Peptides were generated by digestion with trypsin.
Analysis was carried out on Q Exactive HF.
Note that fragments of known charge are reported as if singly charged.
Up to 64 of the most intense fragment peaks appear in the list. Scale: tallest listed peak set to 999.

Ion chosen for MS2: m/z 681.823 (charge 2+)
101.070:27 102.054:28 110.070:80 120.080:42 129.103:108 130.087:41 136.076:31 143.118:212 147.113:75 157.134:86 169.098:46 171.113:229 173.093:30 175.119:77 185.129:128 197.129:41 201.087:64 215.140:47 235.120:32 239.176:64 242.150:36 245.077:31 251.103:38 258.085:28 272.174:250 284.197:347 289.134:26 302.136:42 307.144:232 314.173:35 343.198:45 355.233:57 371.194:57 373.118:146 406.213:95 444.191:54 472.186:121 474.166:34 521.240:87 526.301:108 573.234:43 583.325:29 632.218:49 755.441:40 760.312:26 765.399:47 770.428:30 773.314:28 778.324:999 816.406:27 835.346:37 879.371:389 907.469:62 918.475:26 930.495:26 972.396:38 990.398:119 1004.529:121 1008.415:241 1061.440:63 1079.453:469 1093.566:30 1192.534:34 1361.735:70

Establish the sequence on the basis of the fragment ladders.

Precursor m/z 681.823, charge 2+, neutral mass 1361.631 Da.

y fragments, read from the C-terminus, starting with one water and one proton (19.018):
y1 147.113: +128.095 = K
y2 307.144: +160.031 = C(+57.02)
y3 406.213: +99.069 = V
y4 521.240: +115.027 = D
y6 778.324: +257.084 = possibly C(+57.02) + P, or E + Q (order not shown)
y7 879.371: +101.047 = T
y8 1008.415: +129.044 = E
y9 1079.453: +71.038 = A
y10 1192.534: +113.081 = L/I
Spacing between the final y ion and MH+: 170.10 = possibly A + V, or G + L/I (order not shown)

For the b series, read from the N-terminus and start from a proton (1.007):
b2 171.113: +170.106 = possibly A + V, or G + L/I (order not shown)
b3 284.197: +113.084 = L/I
b4 355.233: +71.036 = A

Putting the steps together: <170.106>LAET<257.084>DVC[+57.0215]K. This is not a full sequence. Read L as L or I.

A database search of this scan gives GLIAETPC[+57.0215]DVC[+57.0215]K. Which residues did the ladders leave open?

170.106 Da is GL, whose residues add up to 170.106.
257.084 Da is PC[+57.0215], whose residues add up to 257.083.
Its calculated mass is 1361.632 Da, and the precursor gives 1361.631.

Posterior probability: 99%
Identified fragments:
102.054: E immonium
129.103: y_1-H2O
130.087: y_1-NH3
143.118: a_2
147.113: y_1
157.134: int IA-CO
171.113: b_2
173.093: int AE-CO
185.129: int IA
201.087: int AE
284.197: b_3
289.134: y_2-H2O
302.136: int AET
307.144: y_2
314.173: int IAE
355.233: b_4
373.118: int PC[+57.0215]D
406.213: y_3
472.186: int PC[+57.0215]DV
474.166: int TPC[+57.0215]D
521.240: y_4
632.218: int PC[+57.0215]DVC[+57.0215]
760.312: y_6-H2O
778.324: y_6
879.371: y_7
990.398: y_8-H2O
1008.415: y_8
1061.440: y_9-H2O
1079.453: y_9
1192.534: y_10